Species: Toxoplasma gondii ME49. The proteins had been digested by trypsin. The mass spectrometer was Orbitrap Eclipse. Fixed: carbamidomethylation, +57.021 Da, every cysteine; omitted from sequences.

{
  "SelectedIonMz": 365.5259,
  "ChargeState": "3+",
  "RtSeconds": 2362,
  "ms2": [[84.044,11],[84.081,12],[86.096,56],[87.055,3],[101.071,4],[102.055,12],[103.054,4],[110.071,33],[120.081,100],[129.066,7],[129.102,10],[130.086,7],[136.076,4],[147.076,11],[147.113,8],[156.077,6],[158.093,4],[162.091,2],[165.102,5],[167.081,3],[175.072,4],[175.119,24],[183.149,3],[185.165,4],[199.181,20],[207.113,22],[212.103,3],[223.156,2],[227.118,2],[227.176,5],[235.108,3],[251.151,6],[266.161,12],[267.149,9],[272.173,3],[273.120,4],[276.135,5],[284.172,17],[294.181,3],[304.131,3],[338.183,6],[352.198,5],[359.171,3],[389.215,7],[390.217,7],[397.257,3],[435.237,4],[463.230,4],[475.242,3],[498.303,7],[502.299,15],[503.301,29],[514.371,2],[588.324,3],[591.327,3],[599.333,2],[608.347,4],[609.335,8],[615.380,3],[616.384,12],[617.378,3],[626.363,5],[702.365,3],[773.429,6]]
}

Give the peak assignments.
147.113 (y1); 284.172 (y2); 397.257 (y3); 498.303 (y4); 626.363 (y5); 773.429 (y6); 175.072 (b2); 129.102 (y1-H2O); 130.086 (y1-NH3); 266.161 (y2-H2O); 267.149 (y2-NH3); 608.347 (y5-H2O); 609.335 (y5-NH3); 304.131 (b3-H2O); 147.076 (a2); 207.113 (SF-CO internal); 223.156 (LH-CO internal); 235.108 (SF internal); 251.151 (LH internal); 276.135 (FQ internal); 352.198 (TLH internal); 84.044 (immonium Q-NH3); 84.081 (immonium K-NH3); 86.096 (immonium L/I); 101.071 (immonium Q); 110.071 (immonium H); 120.081 (immonium F)

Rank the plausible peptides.
SSFFQTLHK - 0.99

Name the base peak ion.
m/z 120.081 is labelled immonium F, which refers to the immonium ion of phenylalanine.

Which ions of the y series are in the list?
y1, y2, y3, y4, y5 and y6.

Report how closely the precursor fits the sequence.
The error is +0.2 ppm, given a calculated m/z of 365.5258.